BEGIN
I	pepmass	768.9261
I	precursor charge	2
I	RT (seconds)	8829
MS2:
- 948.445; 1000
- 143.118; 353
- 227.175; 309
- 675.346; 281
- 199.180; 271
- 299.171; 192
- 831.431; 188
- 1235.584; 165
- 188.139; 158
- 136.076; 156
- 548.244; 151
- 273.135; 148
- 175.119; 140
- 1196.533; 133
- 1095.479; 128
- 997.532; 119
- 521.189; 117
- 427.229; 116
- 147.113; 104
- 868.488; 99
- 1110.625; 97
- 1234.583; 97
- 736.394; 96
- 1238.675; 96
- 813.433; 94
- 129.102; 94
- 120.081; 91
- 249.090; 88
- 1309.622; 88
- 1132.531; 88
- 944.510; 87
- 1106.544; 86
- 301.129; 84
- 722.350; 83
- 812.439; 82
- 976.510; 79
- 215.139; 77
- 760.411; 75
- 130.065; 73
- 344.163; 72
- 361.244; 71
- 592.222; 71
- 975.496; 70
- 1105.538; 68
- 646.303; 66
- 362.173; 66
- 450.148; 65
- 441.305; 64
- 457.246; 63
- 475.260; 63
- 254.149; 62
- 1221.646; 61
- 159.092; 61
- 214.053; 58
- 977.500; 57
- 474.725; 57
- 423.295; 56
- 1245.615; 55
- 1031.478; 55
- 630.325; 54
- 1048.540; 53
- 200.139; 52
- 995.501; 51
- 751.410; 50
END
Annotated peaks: y1 = 147.113; y3 = 361.244; y7 = 868.488; y8 = 997.532; y10 = 1238.675; b2 = 299.171; b3 = 427.229; b8 = 1048.540; y1-H2O = 129.102; y10-NH3 = 1221.646; b10-H2O^2 = 630.325; a1 = 143.118; precursor-NH3^2 = 760.411
Best candidate: (cam)-LQQLEHELQTLK [0.60] or something unlisted [0.40]
Observed mass: 1535.838 Da

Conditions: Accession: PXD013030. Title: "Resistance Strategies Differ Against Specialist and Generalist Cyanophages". Recorded for this sample: organism: Synechococcus; treatment: cyanophage infection. Cleavage enzyme: trypsin. These are HCD spectra acquired on Q Exactive.